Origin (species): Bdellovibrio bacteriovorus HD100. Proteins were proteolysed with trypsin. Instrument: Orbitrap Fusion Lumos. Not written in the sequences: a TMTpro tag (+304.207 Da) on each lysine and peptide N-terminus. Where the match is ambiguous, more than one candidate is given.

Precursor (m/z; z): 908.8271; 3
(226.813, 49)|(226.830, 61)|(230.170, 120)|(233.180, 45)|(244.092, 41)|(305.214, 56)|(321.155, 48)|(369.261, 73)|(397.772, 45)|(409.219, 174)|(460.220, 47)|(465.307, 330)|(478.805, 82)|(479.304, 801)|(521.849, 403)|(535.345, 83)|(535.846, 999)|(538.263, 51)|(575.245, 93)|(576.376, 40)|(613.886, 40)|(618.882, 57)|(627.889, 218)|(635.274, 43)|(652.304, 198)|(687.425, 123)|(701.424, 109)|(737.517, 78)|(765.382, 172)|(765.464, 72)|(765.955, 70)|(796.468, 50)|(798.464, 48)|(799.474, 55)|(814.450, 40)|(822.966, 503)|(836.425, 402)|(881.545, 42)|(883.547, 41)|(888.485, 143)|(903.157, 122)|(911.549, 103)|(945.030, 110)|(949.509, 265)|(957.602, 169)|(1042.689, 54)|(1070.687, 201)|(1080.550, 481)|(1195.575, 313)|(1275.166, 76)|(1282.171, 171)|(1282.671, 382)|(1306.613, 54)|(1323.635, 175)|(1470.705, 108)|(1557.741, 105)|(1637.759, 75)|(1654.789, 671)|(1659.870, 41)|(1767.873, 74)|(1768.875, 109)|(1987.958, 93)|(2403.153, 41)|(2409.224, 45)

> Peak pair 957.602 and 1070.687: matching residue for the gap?
The difference is 113.085, which corresponds to leucine or isoleucine (L/I), residue mass 113.084.

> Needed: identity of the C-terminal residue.
R, arginine.

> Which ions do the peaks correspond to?
y3 = 409.219, y4 = 538.263, y5 = 652.304, y6 = 765.382, y7 = 836.425, y8 = 949.509, y9 = 1080.550, y10 = 1195.575, y11 = 1323.635, y12 = 1470.705, y13 = 1557.741, y14 = 1654.789, y15 = 1767.873, y17 = 1987.958, b1 = 737.517, b1^2+ = 369.261, b2^2+ = 397.772, b3 = 957.602, b3^2+ = 479.304, b4 = 1070.687, b4^2+ = 535.846, b6^2+ = 627.889, b7^2+ = 701.424, b9^2+ = 822.966, b10^2+ = 888.485, b11^2+ = 945.030, y2-NH3 = 321.155, y5-NH3 = 635.274, y11-NH3 = 1306.613, y14-NH3 = 1637.759, b6-H2O^2+ = 618.882, b9-NH3^2+ = 814.450, a4 = 1042.689, precursor-NH3^3+ = 903.157, internal-QD = 244.092, internal-PSFQ = 460.220, internal-PSFQD = 575.245, whole tag = 305.214, y15 13C = 1768.875

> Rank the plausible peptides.
KGYLPSFQDMLAINEAYR 99%

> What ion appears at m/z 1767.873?
Ion y15 is the peak at m/z 1767.873: the last 15 residues (LPSFQDMLAINEAYR), charge 1+.

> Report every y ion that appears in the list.
y3, y4, y5, y6, y7, y8, y9, y10, y11, y12, y13, y14, y15 and y17.

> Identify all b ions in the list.
b1, b2, b3, b4, b6, b7, b9, b10 and b11.